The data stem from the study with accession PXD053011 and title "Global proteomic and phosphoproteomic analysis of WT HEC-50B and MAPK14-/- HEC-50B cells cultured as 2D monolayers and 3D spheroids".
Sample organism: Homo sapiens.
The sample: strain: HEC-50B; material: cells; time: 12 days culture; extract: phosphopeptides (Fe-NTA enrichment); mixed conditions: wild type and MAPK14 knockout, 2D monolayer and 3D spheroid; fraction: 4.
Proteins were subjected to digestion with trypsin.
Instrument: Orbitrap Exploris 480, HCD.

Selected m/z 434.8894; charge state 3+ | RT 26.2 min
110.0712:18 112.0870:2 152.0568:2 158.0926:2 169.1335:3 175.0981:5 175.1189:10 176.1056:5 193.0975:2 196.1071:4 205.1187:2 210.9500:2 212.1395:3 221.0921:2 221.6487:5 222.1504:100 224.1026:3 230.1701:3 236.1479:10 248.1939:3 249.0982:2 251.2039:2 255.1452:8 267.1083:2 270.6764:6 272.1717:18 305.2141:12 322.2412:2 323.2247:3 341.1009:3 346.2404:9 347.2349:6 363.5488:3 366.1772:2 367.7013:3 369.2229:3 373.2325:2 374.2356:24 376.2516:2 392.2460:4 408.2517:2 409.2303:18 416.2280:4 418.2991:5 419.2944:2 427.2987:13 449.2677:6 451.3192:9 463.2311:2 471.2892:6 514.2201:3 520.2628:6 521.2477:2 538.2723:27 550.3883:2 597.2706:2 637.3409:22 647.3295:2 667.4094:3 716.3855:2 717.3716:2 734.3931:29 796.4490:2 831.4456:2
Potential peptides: {"(tmtpro)-S(ph)PPVEHPR": "99%"}
Modified residues: a TMTpro tag on the N-terminus and phosphorylation on S1 | Formula: C48[13C]7H89N14[15N]2O18P | Monoisotopic mass: 1301.6454 Da | Precursor error: +0.8 ppm | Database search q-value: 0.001 | Species: Homo sapiens
Ion assignments:
y(1)	175.12
y(2)	272.17
y(3)	409.23
y(3)++	205.12
y(4)	538.27
y(5)	637.34
y(6)	734.39
y(6)++	367.70
y(7)	831.45
y(7)++	416.23
y(1)-NH3	158.09
y(2)-NH3	255.15
y(4)-H2O	520.26
y(4)-NH3	521.25
y(6)-H2O	716.39
y(6)-NH3	717.37
b(2)-H3PO4	471.29
b(4)-H3PO4	667.41
b(5)-H3PO4	796.45
internal-VEH	366.18
internal-PVEH	463.23
imm. H	110.07
imm. R-NH3	112.09
cleaved tag	305.21